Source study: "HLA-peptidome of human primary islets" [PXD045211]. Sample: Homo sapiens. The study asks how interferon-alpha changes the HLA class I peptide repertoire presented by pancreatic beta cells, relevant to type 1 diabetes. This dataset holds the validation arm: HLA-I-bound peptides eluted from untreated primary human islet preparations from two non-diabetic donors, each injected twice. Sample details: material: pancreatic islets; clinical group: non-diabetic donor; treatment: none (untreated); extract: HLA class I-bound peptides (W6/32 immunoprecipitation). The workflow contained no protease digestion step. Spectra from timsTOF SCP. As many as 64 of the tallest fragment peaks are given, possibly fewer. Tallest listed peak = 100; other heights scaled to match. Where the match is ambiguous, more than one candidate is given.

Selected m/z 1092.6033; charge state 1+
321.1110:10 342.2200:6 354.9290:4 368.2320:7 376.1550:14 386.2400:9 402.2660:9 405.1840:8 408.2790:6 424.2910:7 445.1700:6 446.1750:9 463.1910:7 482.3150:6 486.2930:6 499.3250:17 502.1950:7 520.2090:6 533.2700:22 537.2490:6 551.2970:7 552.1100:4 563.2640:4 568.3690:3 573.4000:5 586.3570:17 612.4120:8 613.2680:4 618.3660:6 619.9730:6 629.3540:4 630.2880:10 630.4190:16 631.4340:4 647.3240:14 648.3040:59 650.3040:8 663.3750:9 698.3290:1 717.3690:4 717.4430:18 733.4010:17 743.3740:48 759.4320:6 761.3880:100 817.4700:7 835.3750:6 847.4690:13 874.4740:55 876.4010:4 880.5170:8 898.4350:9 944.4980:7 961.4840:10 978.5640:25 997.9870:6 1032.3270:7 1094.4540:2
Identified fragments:
  376.1550 b3
  386.2400 int(SGKL)
  405.1840 int(PYSG)
  463.1910 b4
  502.1950 b5-H2O
  520.2090 b5
  533.2700 int(PYSGK)
  573.4000 y5
  612.4120 y6-H2O
  630.2880 b6-H2O
  630.4190 y6
  648.3040 b6
  717.4430 y7
  733.4010 a7
  743.3740 b7-H2O
  761.3880 b7
  874.4740 b8
  880.5170 y8
  944.4980 b9-NH3
Candidates, best first:
1) DPYSGKLISL [very high]
Modifications: none
Elemental formula: C50H81N11O16
Precursor error: +8.9 ppm
Explained intensity: 59%
Bond coverage: 7 of 9
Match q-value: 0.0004
Organism: Homo sapiens
Precursor neutral mass: 1091.596 Da